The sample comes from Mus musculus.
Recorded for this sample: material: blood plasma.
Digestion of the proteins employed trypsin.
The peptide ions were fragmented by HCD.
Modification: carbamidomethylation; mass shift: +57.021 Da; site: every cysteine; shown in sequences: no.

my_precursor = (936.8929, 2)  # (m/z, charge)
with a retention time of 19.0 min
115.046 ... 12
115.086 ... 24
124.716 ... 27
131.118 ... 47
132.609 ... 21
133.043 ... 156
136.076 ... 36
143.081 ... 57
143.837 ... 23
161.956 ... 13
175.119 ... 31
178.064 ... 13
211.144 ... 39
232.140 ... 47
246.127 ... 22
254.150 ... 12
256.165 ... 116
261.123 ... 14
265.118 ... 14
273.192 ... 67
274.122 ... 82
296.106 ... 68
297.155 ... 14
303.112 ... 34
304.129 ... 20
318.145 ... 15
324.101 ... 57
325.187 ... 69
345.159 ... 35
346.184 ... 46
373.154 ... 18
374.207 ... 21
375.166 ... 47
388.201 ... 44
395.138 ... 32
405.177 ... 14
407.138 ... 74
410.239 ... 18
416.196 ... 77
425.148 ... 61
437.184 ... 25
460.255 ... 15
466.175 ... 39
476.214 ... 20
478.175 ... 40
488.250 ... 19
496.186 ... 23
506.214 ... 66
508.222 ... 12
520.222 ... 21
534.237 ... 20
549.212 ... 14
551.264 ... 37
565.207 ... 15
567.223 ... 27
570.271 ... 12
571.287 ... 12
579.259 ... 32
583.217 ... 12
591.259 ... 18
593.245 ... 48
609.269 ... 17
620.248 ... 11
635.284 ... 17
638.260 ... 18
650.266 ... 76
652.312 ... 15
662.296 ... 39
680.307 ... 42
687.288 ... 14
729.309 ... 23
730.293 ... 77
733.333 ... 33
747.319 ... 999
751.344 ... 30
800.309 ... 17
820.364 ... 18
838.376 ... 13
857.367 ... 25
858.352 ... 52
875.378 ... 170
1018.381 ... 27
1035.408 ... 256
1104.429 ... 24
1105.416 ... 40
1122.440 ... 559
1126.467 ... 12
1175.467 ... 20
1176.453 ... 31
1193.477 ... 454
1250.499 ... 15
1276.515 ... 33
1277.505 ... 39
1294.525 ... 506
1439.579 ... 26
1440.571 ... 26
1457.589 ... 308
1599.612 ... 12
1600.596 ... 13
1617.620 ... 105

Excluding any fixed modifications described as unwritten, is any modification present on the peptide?
No, there is none to report.

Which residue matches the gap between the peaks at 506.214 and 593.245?
Measured gap 87.031 versus residue mass 87.032: a match to serine (S).

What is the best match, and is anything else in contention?
AALCYTASCQPGSCNGR (prob. 0.99)

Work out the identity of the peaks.
y1 (175.12), y2 (232.14), y3 (346.18), y4 (506.21), y5 (593.25), y6 (650.27), y7 (747.32), y8 (875.38), y9 (1035.41), y10 (1122.44), y11 (1193.48), y12 (1294.53), y13 (1457.59), y14 (1617.62), b2 (143.08), b3 (256.17), b4 (416.20), b5 (579.26), b6 (680.31), b7 (751.34), b8 (838.38), b10 (1126.47), y7-NH3 (730.29), y8-H2O (857.37), y8-NH3 (858.35), y9-NH3 (1018.38), y10-H2O (1104.43), y10-NH3 (1105.42), y11-H2O (1175.47), y11-NH3 (1176.45), y12-H2O (1276.52), y12-NH3 (1277.51), y13-H2O (1439.58), y13-NH3 (1440.57), y14-H2O (1599.61), y14-NH3 (1600.60), y14-H2O++ (800.31), b6-H2O (662.30), b7-H2O (733.33), b8-H2O (820.36), a2 (115.09), a4 (388.20), a5 (551.26), a6 (652.31), int LC-CO (246.13), int YT (265.12), int LC (274.12), int CY-CO (296.11), int CY (324.10), int ALC (345.16), int CYT-H2O (407.14), int CYT (425.15), int LCY (437.18), int CYTA (496.19), int ALCY (508.22), immonium C(cam) (133.04), immonium Y (136.08)

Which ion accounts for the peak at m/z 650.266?
That's y6 at m/z 650.266, in other words the last 6 residues (GSCNGR), charge 1+.

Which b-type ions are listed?
b2, b3, b4, b5, b6, b7, b8 and b10.

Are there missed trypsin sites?
No.